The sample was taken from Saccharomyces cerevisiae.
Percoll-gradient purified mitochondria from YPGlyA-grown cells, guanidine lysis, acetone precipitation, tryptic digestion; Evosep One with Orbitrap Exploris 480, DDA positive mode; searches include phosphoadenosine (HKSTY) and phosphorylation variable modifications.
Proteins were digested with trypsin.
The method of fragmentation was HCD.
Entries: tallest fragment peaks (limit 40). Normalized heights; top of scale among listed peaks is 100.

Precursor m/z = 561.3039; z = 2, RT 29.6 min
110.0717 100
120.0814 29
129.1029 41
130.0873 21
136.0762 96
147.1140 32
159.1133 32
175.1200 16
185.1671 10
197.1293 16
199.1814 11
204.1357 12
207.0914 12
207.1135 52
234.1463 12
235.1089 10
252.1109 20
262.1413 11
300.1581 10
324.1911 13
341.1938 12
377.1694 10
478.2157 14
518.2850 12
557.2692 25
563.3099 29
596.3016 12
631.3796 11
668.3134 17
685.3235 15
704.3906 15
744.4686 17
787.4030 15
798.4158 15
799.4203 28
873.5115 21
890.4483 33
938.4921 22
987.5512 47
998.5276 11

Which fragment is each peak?
imm. H = 110.07, b2-H2O = 207.11, y1-H2O = 129.10, y1 = 147.11, y5 = 557.27, y1-NH3 = 130.09, a2 = 197.13, y6 = 685.32, y7 = 798.42, b3 = 324.19, y2 = 204.14, y3 = 341.19

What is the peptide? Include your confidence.
[-17.0265]-QLVLQSEHGK (99%)

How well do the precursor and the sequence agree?
Taking 561.3011 as the calculated m/z, the error equals +5.0 ppm.